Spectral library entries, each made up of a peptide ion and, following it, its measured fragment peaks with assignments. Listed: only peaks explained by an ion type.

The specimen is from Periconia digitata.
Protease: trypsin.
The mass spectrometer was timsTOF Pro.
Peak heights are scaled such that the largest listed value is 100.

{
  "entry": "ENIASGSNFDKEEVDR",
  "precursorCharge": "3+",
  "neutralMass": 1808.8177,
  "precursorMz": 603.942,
  "mz": [1566.73, 1436.64, 1365.60, 1295.58, 1238.56, 1134.48, 1037.49, 890.41, 840.90, 775.36, 691.81, 598.27, 357.17],
  "i": [67, 14, 14, 40, 8, 5, 4, 7, 5, 5, 100, 3, 6],
  "ann": ["y14", "y13-NH3", "y12-NH3", "y11", "y10", "y9-NH3", "y8", "y7", "y15^2", "y14-NH3^2", "y12^2", "precursor-NH3^3", "b3"]
}
Confidence: high, 99%

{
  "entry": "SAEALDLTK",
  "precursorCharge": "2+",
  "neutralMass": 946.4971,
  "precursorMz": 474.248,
  "mz": [860.46, 842.46, 789.43, 771.42, 660.39, 589.35, 476.27, 429.20, 361.24, 288.12],
  "i": [15, 2, 100, 20, 69, 30, 11, 2, 4, 5],
  "ann": ["y8", "y8-H2O", "y7", "y7-H2O", "y6", "y5", "y4", "internal EALD", "y3", "b3"]
}
Confidence: high, 99%